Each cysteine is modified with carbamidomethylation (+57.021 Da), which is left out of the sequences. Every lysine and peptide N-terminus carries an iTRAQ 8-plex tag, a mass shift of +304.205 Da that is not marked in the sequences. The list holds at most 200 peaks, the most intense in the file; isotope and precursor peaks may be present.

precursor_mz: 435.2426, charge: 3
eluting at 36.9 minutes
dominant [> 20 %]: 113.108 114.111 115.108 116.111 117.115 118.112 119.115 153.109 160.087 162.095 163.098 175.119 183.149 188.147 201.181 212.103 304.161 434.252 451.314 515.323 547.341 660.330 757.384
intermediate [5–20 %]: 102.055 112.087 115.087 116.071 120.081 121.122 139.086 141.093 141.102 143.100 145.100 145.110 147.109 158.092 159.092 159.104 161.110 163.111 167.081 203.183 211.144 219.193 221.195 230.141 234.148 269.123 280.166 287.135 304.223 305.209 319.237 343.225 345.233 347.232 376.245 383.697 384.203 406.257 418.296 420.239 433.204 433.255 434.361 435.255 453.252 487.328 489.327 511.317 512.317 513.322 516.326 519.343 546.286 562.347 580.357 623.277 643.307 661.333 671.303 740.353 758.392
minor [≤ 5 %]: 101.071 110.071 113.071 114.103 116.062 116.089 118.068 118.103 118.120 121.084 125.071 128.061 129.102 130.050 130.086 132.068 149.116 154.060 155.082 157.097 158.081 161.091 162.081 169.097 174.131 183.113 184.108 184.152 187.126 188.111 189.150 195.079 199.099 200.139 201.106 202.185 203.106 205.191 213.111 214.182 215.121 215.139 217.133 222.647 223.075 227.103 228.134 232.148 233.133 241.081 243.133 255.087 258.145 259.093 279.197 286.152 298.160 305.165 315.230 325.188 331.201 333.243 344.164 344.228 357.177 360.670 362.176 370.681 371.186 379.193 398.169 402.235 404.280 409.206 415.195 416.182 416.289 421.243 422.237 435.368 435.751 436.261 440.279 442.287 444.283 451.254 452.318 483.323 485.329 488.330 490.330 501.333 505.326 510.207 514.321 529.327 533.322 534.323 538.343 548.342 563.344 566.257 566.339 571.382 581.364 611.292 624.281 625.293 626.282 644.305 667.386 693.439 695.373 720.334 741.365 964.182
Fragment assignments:
y1 175.12
y2 304.16
y3 433.20
y4 546.29
y5 660.33
y6 757.38
y6²⁺ 379.19
b2 547.34
y1-NH3 158.09
y2-H2O 286.15
y2-NH3 287.14
y3-H2O 415.20
y3-NH3 416.18
y5-NH3 643.31
y6-NH3 740.35
y6-NH3²⁺ 370.68
b2-H2O 529.33
a1 406.26
a2 519.34
internal LPN 325.19
internal NIE 357.18
immonium E 102.06
immonium R-NH3 112.09
reporter ion 113.11
reporter ion 114.10
reporter ion 114.11
reporter ion 115.11
reporter ion 116.11
reporter ion 117.12
reporter ion 118.10
reporter ion 118.11
reporter ion 118.12
reporter ion 119.12
reporter ion 121.12
y2 13C 305.17
y6-NH3²⁺ 13C 371.19
b2 13C 548.34
y5-NH3 13C 644.31
y5 13C 661.33
y6 13C 758.39
Putative peptide: ELPNIEER - almost certain, 99%
Mods: only the fixed ones; Precursor mass error: -2.0 ppm; Explained intensity: 36%; Backbone bonds with an ion: 6 of 7; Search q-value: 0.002

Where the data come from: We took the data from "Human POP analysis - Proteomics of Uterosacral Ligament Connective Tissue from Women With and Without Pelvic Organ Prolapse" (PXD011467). Material from Homo sapiens was analysed. Recorded for this sample: material: uterosacral ligament connective tissue. Digestion was done with trypsin. Spectrometer: Q Exactive.